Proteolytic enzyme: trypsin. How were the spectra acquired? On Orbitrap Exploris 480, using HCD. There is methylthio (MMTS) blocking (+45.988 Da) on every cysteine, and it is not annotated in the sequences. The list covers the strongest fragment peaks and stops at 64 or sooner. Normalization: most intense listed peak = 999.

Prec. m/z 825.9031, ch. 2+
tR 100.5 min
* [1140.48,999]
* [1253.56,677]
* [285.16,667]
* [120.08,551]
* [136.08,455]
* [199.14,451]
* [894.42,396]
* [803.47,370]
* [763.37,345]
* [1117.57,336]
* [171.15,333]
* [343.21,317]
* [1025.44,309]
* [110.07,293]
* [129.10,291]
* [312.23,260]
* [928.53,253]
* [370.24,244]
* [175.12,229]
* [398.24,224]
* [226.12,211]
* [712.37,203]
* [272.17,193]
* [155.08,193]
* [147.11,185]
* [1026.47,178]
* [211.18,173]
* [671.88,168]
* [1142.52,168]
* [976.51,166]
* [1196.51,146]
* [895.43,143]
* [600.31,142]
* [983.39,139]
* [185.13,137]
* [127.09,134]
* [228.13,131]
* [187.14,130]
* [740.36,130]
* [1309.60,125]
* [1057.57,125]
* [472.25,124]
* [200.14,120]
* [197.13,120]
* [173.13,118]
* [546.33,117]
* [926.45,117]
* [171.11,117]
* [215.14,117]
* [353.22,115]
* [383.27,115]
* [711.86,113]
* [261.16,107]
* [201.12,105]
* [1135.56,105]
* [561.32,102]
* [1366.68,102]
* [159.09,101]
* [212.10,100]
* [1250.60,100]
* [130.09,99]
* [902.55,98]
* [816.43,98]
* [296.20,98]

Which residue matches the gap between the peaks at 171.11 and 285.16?
Here the gap is 114.05, a match for asparagine (N) with its residue mass of 114.04.

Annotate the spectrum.
y9 1140.48, y10 1253.56, b3 285.16, immonium Y 136.08, y7 894.42, y6 763.37, y3 343.21, y8 1025.44, a4 370.24, y1 175.12, b4 398.24, y5 600.31, b7-NH3 740.36, y4 472.25, b2 171.11

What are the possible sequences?
LGNLLDMMYQEPAR
Confidence: secure

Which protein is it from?
Deoxyguanosine kinase (Dguok, D3ZDE4), residues 92 to 105 (shared; other genes: 1).

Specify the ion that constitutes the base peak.
The signal at m/z 1140.48 is annotated y9: the last 9 residues (DMMYQEPAR), charge 1+.

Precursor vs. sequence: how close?
The theoretical m/z is 825.9026, which gives an error of +0.7 ppm.